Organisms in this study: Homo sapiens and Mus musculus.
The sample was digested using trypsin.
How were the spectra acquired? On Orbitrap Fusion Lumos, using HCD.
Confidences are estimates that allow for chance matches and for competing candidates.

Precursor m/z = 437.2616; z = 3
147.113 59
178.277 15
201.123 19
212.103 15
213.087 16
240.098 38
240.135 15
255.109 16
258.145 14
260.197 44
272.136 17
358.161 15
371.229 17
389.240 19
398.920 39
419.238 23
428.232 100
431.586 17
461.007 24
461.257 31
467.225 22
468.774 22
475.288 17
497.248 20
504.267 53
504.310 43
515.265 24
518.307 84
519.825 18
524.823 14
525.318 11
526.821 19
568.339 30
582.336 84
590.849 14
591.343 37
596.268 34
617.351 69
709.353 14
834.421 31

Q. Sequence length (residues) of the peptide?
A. A total of 11 residues.

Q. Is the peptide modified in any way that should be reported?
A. No modifications to list.

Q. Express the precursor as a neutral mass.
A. From (m/z − 1.00728) × 3 we get 1308.763 Da.

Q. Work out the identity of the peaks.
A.
y1 +K	147.113
y9++	519.825
y10+++ +R	398.920
b2 +DR	272.136
b4 +PQ	497.248
b7++ +IAR	419.238
b8++ +V	468.774
b9++ +V	518.307
b10++ +Q	582.336
y2-NH3	258.145
b2-NH3	255.109
parent-NH3+++	431.586

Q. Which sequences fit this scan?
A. DRPQIARVVQK
Estimated probability: 99%